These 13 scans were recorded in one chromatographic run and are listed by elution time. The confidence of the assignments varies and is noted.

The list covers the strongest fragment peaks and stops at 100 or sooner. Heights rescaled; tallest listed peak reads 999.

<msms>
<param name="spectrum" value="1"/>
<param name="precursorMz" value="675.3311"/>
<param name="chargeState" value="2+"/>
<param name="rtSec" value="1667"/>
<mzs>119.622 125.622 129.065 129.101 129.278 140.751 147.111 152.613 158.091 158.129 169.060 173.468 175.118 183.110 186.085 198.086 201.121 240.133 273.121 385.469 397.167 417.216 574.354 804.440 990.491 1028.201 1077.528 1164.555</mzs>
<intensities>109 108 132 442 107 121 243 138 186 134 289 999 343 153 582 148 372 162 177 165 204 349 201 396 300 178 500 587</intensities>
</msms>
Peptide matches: {"GQSSGETEGAVTVK": "90%"}
Monoisotopic mass: 1348.6470 Da; Precursor neutral mass: 1348.648 Da
Fragment assignments: 147.111 y1, 574.354 y6, 804.440 y8, 990.491 y10, 1077.528 y11, 1164.555 y12, 186.085 b2, 273.121 b3, 129.101 y1-H2O, 169.060 b2-NH3, 158.091 a2, 129.065 int GA, 183.110 int VT-H2O, 201.121 int VT

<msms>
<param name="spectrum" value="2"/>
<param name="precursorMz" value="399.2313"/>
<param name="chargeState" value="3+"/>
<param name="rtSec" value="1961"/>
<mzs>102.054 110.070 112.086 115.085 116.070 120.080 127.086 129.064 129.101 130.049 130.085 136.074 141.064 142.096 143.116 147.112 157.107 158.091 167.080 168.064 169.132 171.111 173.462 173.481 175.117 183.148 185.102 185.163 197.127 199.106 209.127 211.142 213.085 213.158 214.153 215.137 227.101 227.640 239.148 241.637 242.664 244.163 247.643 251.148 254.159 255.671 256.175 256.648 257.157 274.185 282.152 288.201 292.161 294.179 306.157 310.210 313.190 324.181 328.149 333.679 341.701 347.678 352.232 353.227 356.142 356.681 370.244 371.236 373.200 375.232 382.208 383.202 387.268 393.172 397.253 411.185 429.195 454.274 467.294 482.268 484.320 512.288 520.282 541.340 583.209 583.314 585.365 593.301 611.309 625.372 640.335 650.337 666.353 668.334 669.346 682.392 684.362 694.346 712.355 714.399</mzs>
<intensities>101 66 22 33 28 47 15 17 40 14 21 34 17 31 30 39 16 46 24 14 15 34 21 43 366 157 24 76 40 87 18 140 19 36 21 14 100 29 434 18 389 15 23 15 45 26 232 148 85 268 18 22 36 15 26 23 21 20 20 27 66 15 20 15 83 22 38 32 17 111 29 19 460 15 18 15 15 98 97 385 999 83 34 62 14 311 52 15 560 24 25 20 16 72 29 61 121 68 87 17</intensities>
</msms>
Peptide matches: {"VRPEETPLVR": "99%"}
Monoisotopic mass: 1194.6721 Da; Precursor neutral mass: 1194.672 Da
Fragment assignments: 175.117 y1, 274.185 y2, 387.268 y3, 484.320 y4, 242.664 y4^2, 585.365 y5, 256.175 b2, 353.227 b3, 482.268 b4, 241.637 b4^2, 611.309 b5, 306.157 b5^2, 712.355 b6, 356.681 b6^2, 157.107 y1-H2O, 158.091 y1-NH3, 257.157 y2-NH3, 370.244 y3-NH3, 467.294 y4-NH3, 239.148 b2-NH3, 120.080 b2-NH3^2, 593.301 b5-H2O, 694.346 b6-H2O, 347.678 b6-H2O^2, 454.274 a4, 583.314 a5, 684.362 a6, 171.111 int TP-CO, 183.148 int PL-CO, 185.163 int LV-CO, 199.106 int TP, 211.142 int PL, 213.158 int LV, 227.101 int PE, 254.159 int RP, 310.210 int PLV, 328.149 int ETP, 356.142 int PEE, 383.202 int RPE, 102.054 immonium E, 112.086 immonium R-NH3

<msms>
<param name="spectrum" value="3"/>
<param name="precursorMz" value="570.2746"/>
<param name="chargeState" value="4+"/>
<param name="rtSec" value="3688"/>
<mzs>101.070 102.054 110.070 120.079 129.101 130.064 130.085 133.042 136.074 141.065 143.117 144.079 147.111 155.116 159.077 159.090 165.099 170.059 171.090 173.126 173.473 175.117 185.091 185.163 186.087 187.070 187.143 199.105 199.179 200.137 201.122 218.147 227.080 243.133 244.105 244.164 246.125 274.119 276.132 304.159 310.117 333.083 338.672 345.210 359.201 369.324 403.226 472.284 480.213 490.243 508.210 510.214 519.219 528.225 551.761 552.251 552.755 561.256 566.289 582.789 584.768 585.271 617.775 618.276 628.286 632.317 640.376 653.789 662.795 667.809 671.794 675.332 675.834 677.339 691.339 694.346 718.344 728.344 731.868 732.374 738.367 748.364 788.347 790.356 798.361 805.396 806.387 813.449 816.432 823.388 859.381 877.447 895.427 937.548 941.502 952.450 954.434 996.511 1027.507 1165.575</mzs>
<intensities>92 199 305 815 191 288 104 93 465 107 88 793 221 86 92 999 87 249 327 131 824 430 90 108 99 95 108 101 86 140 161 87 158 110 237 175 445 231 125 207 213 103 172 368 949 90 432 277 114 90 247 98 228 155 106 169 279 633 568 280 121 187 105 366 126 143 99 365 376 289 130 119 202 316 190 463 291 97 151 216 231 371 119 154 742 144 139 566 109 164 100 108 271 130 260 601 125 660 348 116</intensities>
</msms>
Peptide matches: {"FQTSHHESTLSSLEQYVER": "99%"}
Monoisotopic mass: 2277.0662 Da; Precursor neutral mass: 2277.069 Da
Fragment assignments: 175.117 y1, 304.159 y2, 403.226 y3, 566.289 y4, 694.346 y5, 823.388 y6, 276.132 b2, 528.225 b9^2, 584.768 b10^2, 628.286 b11^2, 671.794 b12^2, 728.344 b13^2, 338.672 y5-H2O^2, 519.219 b9-H2O^2, 662.795 b12-H2O^2, 101.070 immonium Q, 102.054 immonium E, 110.070 immonium H, 120.079 immonium F, 136.074 immonium Y

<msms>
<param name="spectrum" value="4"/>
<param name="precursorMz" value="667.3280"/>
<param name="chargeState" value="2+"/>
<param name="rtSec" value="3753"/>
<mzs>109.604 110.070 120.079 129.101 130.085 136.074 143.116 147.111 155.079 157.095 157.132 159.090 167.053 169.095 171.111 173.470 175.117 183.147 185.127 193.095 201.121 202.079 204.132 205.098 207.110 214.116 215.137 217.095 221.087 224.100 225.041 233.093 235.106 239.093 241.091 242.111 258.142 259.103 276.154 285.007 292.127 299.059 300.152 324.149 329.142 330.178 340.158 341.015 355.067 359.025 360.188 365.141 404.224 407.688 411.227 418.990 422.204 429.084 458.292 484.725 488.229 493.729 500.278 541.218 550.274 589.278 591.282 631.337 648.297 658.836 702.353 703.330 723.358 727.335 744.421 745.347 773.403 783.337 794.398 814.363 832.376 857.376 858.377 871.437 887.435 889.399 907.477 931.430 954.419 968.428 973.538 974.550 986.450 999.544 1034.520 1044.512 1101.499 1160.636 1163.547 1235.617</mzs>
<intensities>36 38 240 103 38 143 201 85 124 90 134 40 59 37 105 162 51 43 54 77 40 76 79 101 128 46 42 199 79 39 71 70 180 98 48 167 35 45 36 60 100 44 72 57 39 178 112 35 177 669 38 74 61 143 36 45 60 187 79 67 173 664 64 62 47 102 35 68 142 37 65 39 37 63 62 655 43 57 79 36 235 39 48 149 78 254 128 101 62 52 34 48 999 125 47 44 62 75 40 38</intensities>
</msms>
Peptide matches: {"FSLPGSPPESMGK": "99%"}
Monoisotopic mass: 1332.6384 Da; Precursor neutral mass: 1332.641 Da
Fragment assignments: 147.111 y1, 204.132 y2, 422.204 y4, 648.297 y6, 745.347 y7, 832.376 y8, 889.399 y9, 986.450 y10, 493.729 y10^2, 550.274 y11^2, 235.106 b2, 129.101 y1-H2O, 130.085 y1-NH3, 727.335 y7-H2O, 814.363 y8-H2O, 407.688 y8-H2O^2, 968.428 y10-H2O, 484.725 y10-H2O^2, 217.095 b2-H2O, 330.178 b3-H2O, 207.110 a2, 155.079 int PG, 201.121 int SL, 224.100 int PGS-H2O, 242.111 int PGS, 324.149 int PPE, 120.079 immonium F

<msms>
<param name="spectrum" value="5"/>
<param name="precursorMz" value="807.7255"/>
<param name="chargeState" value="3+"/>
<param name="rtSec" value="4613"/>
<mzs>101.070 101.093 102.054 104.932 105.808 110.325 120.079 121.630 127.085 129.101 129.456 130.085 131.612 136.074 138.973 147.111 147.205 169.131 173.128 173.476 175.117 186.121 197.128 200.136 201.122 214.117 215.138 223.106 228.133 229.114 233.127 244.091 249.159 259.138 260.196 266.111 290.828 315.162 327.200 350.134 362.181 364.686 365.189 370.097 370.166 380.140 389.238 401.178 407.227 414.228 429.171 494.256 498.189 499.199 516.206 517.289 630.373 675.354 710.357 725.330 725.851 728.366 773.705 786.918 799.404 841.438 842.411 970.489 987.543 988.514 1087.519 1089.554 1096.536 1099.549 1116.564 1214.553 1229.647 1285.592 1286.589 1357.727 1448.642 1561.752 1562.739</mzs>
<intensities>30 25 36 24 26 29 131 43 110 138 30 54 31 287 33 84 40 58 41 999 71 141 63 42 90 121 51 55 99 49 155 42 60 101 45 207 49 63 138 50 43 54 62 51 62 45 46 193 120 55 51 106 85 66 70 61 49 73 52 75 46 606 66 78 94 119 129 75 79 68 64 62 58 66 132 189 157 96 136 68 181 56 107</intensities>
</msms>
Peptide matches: {"EGPYSINVLYADEEIPHSPYK": "99%"}
Monoisotopic mass: 2420.1536 Da; Precursor neutral mass: 2420.155 Da
Fragment assignments: 147.111 y1, 407.227 y3, 494.256 y4, 728.366 y6, 364.686 y6^2, 970.489 y8, 1214.553 y10, 1285.592 y11, 1448.642 y12, 129.101 y1-H2O, 130.085 y1-NH3, 710.357 y6-H2O, 266.111 b3-H2O, 429.171 b4-H2O, 516.206 b5-H2O, 102.054 a1, 315.162 int SIN, 327.200 int INV, 414.228 int SINV, 136.074 immonium Y, 1286.589 y11 isotope

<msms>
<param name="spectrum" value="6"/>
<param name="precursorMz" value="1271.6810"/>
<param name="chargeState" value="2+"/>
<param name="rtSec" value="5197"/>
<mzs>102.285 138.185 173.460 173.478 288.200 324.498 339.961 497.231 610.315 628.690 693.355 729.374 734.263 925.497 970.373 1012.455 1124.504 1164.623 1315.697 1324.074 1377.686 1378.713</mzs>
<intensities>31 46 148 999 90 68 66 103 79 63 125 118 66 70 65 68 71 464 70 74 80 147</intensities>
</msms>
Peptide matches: {"[Gln->pyro-Glu]-QASLNLTIVDKPDPPAGIPAASDIR": "60%", "another sequence or form": "40%"}
Precursor neutral mass: 2541.347 Da
Fragment assignments: 288.200 y2, 1164.623 y12, 497.231 b5, 610.315 b6, 1378.713 b13, 693.355 b7-H2O, 729.374 b14-H2O^2

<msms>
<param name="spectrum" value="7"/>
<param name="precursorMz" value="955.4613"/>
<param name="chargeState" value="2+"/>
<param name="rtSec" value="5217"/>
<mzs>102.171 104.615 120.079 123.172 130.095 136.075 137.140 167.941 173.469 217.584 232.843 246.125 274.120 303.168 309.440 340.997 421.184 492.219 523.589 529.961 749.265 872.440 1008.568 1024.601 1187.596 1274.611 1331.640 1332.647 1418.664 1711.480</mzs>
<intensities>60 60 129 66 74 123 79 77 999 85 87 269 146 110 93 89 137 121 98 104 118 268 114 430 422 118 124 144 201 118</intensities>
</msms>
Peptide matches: {"C[Carbamidomethyl]LFASGSPFAPVSLEDGR": "90%"}
Monoisotopic mass: 1908.9040 Da; Precursor neutral mass: 1908.908 Da
Fragment assignments: 872.440 y8, 1187.596 y11, 1274.611 y12, 1331.640 y13, 1418.664 y14, 274.120 b2, 421.184 b3, 492.219 b4, 246.125 a2, 120.079 immonium F, 1332.647 y13 isotope

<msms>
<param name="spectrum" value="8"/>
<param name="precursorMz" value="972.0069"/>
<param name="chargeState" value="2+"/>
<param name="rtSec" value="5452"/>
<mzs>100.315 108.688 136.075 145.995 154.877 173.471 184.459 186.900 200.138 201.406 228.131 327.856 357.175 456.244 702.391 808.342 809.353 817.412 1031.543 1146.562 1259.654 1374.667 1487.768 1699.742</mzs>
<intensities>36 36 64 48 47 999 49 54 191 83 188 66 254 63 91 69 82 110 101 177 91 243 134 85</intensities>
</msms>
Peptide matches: {"NIEVIDLDTIDVSNLNR": "99%"}
Monoisotopic mass: 1942.0007 Da; Precursor neutral mass: 1941.999 Da
Fragment assignments: 702.391 y6, 817.412 y7, 1031.543 y9, 1146.562 y10, 1259.654 y11, 1374.667 y12, 1487.768 y13, 228.131 b2, 357.175 b3, 456.244 b4, 200.138 a2

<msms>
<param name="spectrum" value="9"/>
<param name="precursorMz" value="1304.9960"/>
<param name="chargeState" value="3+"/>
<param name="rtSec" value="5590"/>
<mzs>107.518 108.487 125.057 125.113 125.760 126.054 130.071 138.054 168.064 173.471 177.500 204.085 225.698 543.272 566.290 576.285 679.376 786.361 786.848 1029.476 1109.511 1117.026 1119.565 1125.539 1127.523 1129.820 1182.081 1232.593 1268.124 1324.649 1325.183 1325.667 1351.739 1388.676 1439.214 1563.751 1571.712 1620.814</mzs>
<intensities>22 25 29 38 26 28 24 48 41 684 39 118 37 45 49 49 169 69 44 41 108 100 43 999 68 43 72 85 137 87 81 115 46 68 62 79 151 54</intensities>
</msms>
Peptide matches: {"LSTSATLNSYVQLATLPPSGQVLPHNNPC[Carbamidomethyl]YITGWGR": "90%"}
Monoisotopic mass: 3911.9629 Da; Precursor neutral mass: 3911.966 Da
Fragment assignments: 576.285 y5, 1109.511 y9, 1571.712 y13, 786.361 y13^2, 1125.539 y20^2, 1182.081 y21^2, 1232.593 y22^2, 1268.124 y23^2, 1324.649 y24^2, 1388.676 y25^2, 1117.026 y20-NH3^2, 543.272 b6-H2O, 1119.565 b11-H2O, 566.290 int PPSGQV

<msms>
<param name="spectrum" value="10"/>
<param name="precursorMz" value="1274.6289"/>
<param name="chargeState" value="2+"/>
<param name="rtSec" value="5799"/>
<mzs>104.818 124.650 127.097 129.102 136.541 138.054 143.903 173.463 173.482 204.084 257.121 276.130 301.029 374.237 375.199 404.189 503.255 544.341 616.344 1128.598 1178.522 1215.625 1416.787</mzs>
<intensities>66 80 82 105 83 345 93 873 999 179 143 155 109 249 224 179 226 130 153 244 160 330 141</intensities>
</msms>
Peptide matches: {"VFQQLAGDDMEVSPNELMGILNK": "90%"}
Monoisotopic mass: 2547.2349 Da; Precursor neutral mass: 2547.243 Da
Fragment assignments: 374.237 y3, 544.341 y5, 1128.598 y10, 1215.625 y11, 375.199 b3, 503.255 b4, 616.344 b5, 129.102 y1-H2O, 404.189 int FQQ

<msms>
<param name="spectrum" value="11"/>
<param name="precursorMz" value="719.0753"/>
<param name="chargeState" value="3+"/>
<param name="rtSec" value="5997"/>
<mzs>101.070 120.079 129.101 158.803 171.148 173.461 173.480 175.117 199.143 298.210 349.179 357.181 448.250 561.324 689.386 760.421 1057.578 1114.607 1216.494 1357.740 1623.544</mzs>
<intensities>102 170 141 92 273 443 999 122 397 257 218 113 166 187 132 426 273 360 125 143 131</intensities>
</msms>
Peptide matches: {"VVVFPSVAELGPSLAQLVSSR": "90%"}
Monoisotopic mass: 2154.2049 Da; Precursor neutral mass: 2154.204 Da
Fragment assignments: 175.117 y1, 349.179 y3, 448.250 y4, 561.324 y5, 689.386 y6, 760.421 y7, 1057.578 y10, 1114.607 y11, 199.143 b2, 298.210 b3, 171.148 a2, 101.070 immonium Q, 120.079 immonium F

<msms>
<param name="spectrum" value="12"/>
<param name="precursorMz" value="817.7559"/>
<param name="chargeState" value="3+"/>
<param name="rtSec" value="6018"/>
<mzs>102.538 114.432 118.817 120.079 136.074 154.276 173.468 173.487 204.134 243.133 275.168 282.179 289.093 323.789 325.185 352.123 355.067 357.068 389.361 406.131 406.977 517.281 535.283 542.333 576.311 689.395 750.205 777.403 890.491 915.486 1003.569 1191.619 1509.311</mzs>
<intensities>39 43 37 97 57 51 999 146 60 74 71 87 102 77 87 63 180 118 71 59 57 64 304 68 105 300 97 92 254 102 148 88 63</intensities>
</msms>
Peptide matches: {"FPLAFIPEMNC[Carbamidomethyl]QILELPYAGK": "90%"}
Monoisotopic mass: 2450.2378 Da; Precursor neutral mass: 2450.246 Da
Fragment assignments: 204.134 y2, 275.168 y3, 535.283 y5, 777.403 y7, 890.491 y8, 1003.569 y9, 576.311 b5, 689.395 b6, 915.486 b8, 282.179 int PLA, 120.079 immonium F, 136.074 immonium Y

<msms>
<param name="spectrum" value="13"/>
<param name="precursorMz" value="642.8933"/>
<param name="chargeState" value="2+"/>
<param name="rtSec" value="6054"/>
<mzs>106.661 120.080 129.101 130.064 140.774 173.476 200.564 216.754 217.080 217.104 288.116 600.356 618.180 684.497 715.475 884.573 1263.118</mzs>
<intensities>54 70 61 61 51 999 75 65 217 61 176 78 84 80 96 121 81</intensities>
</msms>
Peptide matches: {"TDALAVVELLLK": "90%"}
Monoisotopic mass: 1283.7701 Da; Precursor neutral mass: 1283.772 Da
Fragment assignments: 884.573 y8, 217.080 b2, 288.116 b3, 129.101 y1-H2O

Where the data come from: Derived from Labeo rohita. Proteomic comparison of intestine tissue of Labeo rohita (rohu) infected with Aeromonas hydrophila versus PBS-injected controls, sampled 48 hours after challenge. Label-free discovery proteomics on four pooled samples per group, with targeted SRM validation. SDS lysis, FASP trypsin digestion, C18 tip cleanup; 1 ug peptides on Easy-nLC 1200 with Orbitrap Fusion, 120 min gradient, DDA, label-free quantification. Sample details: material: intestine tissue; treatment: vehicle (PBS injection); time: 48 hours post infection. The proteins were cleaved with trypsin. How were the spectra acquired? On Orbitrap Fusion, using HCD.